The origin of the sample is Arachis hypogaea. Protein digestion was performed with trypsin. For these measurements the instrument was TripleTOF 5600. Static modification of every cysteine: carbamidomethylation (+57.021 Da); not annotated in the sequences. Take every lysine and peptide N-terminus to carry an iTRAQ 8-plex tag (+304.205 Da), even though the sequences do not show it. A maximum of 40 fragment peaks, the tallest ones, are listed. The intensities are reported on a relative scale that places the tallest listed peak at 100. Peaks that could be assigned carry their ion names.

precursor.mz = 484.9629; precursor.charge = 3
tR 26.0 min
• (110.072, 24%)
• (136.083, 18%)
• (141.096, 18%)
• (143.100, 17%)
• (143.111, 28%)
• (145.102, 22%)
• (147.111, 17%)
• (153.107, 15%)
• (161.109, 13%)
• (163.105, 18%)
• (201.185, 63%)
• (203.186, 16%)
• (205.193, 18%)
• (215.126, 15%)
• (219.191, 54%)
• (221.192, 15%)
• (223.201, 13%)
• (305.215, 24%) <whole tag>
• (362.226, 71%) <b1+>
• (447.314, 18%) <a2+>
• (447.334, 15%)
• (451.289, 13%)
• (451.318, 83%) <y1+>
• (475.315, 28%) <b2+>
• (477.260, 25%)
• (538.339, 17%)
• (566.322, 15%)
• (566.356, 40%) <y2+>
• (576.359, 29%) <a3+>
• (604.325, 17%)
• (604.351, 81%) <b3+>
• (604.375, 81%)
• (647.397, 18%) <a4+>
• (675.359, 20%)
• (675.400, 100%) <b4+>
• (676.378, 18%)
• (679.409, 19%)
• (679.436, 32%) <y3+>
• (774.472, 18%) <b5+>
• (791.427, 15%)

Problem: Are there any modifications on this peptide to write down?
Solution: No modifications to list.

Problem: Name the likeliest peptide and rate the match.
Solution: GLEAVLDK, probability 99%

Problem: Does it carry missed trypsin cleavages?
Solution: None.